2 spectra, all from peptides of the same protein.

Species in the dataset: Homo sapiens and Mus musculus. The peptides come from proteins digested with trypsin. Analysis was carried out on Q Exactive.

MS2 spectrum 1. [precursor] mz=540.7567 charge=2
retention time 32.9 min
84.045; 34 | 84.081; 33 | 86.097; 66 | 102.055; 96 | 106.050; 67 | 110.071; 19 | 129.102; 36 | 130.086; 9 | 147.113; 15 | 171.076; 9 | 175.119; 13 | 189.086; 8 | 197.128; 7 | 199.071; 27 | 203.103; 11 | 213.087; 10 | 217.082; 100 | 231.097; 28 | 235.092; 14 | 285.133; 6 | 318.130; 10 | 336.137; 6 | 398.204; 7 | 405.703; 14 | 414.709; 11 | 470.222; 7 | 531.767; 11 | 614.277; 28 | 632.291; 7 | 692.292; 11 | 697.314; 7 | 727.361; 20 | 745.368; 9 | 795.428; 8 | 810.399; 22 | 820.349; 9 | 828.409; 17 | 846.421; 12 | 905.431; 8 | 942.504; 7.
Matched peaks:
  106.050 y1
  235.092 y2
  336.137 y3
  217.082 b2
  632.291 b6
  745.368 b7
  846.421 b8
  318.130 y3-H2O
  199.071 b2-H2O
  398.204 b4-H2O
  614.277 b6-H2O
  727.361 b7-H2O
  828.409 b8-H2O
  414.709 b8-H2O^2+
  102.055 a1
  189.086 a2
  203.103 int. TE-CO
  213.087 int. TE-H2O
  231.097 int. TE
  84.045 imm(E-H2O)
  84.081 imm(K-NH3)
  86.097 imm(L/I)
Proposed sequence: ESAKSELTES
ID confidence: 0.99

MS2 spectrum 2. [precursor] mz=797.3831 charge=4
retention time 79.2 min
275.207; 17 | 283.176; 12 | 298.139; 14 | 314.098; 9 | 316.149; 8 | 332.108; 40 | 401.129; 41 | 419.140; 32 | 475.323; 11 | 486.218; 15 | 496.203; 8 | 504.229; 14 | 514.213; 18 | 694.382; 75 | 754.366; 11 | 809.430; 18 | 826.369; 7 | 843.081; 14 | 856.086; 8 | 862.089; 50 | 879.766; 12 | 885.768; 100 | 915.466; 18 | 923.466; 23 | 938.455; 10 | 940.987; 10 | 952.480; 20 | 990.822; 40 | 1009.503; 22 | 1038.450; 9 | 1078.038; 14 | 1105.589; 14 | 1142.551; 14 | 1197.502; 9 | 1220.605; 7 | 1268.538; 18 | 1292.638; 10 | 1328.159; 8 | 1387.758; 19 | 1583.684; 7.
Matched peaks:
  275.207 y2
  475.323 y4
  283.176 y7^3+
  1105.589 y9
  1387.758 y12
  694.382 y12^2+
  809.430 y14^2+
  915.466 y16^2+
  1009.503 y18^2+
  1078.038 y19^2+
  1142.551 y20^2+
  1220.605 y22^2+
  843.081 y23^3+
  1292.638 y24^2+
  862.089 y24^3+
  1328.159 y25^2+
  885.768 y25^3+
  923.466 y26^3+
  952.480 y27^3+
  990.822 y28^3+
  332.108 b3
  419.140 b4
  314.098 b3-H2O
  401.129 b4-H2O
  514.213 b5-H2O
  298.139 int. DSI-H2O
  316.149 int. DSI
Proposed sequence: SEDSIAGSGVEHSTPDTEPGKEESWVSIKK
ID confidence: 0.99

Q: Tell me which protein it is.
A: A-kinase anchor protein 12 (AKAP12, Q02952, Homo sapiens).